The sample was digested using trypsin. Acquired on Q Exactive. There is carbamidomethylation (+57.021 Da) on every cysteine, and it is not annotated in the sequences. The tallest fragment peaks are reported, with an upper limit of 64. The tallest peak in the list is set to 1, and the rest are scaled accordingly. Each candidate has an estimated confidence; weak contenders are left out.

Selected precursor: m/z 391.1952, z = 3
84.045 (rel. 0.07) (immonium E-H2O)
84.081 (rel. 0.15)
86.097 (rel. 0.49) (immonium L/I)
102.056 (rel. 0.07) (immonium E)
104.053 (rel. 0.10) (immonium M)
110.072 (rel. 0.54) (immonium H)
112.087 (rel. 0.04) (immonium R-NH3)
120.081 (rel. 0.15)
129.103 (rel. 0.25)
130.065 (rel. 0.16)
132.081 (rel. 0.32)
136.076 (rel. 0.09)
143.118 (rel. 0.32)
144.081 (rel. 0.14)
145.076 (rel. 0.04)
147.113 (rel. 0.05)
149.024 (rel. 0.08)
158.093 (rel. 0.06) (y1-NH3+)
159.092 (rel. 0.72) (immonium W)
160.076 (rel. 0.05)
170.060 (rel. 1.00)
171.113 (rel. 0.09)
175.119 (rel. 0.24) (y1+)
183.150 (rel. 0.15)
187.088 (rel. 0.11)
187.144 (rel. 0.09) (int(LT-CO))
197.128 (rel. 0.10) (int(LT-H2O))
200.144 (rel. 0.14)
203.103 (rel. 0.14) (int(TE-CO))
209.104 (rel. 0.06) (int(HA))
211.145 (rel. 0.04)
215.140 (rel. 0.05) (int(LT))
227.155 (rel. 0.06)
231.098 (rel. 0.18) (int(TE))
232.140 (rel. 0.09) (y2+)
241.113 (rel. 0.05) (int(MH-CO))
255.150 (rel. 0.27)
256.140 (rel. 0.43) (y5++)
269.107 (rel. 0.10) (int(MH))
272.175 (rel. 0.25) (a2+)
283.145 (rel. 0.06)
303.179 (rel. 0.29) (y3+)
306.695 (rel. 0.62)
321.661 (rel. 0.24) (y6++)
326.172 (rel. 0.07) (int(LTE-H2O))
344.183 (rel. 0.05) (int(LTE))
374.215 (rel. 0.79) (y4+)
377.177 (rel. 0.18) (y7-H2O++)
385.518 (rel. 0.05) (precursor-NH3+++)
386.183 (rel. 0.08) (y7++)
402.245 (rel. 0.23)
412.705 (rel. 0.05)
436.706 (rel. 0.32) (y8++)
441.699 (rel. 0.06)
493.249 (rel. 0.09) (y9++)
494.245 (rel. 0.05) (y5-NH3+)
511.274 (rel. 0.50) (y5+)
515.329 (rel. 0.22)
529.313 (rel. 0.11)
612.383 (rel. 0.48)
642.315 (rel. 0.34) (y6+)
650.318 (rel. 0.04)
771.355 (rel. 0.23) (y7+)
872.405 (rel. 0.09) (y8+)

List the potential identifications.
WLTEMHAAGR (0.99)